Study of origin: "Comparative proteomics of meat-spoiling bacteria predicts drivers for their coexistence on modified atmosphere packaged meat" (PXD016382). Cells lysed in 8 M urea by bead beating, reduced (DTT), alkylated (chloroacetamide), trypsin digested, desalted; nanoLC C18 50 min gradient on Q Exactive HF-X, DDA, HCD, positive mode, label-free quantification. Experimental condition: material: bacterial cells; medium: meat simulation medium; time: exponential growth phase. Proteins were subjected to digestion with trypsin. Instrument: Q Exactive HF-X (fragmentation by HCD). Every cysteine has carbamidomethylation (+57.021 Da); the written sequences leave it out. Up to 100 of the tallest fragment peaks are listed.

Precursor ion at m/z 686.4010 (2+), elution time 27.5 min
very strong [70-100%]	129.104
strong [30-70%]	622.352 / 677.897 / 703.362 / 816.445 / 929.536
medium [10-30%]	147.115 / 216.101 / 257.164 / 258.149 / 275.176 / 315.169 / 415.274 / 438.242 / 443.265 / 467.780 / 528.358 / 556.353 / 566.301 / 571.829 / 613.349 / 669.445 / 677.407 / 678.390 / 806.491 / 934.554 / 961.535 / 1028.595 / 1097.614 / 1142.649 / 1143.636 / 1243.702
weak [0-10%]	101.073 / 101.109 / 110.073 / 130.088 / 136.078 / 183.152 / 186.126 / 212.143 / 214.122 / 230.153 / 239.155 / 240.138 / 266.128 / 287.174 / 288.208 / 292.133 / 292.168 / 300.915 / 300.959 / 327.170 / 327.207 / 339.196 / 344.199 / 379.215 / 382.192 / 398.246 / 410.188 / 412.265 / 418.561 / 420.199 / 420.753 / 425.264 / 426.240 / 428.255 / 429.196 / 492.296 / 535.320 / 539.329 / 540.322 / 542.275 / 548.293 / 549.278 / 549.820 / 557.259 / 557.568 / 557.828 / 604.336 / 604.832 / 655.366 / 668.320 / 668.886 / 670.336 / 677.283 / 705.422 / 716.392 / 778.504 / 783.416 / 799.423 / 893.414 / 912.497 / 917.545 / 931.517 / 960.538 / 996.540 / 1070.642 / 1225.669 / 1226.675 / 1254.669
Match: KTNVILHQYQK (prob. 0.99)
PTMs: none
Intensity explained: 82%
Bonds covered: 10 of 10
Source protein: Large ribosomal subunit protein bL25 (ctc, A0A1D2L6R4)
Protein's organism: Brochothrix thermosphacta
Precursor neutral mass: 1370.787 Da
What each peak is: 129.104 y1-H2O | 816.445 y6 | 929.536 y7 | 703.362 y5 | 677.897 p-NH3²⁺ | 622.352 y10²⁺ | 1142.649 y9 | 438.242 y3 | 1243.702 y10 | 613.349 b10²⁺ | 556.353 b5 | 677.407 p-H2O²⁺ | 806.491 b7 | 566.301 y4 | 147.115 y1 | 258.149 y2-NH3 | 1097.614 b9 | 275.176 y2 | 467.780 b8²⁺ | 934.554 b8 | 443.265 b4 | 315.169 int TNV | 669.445 b6 | 415.274 a4 | 257.164 y2-H2O | 571.829 y9²⁺ | 1028.595 y8 | 216.101 int TN | 528.358 a5 | 110.073 H immonium | 292.133 int QY | 1226.675 y10-NH3 | 426.240 b4-NH3 | 549.278 y4-NH3 | 230.153 b2 | 327.170 b3-NH3 | 266.128 int HQ | 1225.669 b10 | 130.088 y1-NH3 | 136.078 Y immonium | 212.143 b2-H2O | 548.293 y4-H2O | 101.109 a1 | 428.255 int TNVI | 186.126 int NV-CO | 379.215 int LHQ | 327.207 int NVI | 604.832 b10-NH3²⁺ | 101.073 Q immonium | 344.199 b3 | 429.196 int HQY | 778.504 a7 | 492.296 int ILHQ | 799.423 y6-NH3 | 917.545 b8-NH3 | 542.275 int LHQY | 540.322 b9-H2O²⁺ | 539.329 b5-NH3 | 214.122 int NV | 425.264 b4-H2O | 912.497 y7-NH3 | 604.336 b10-H2O²⁺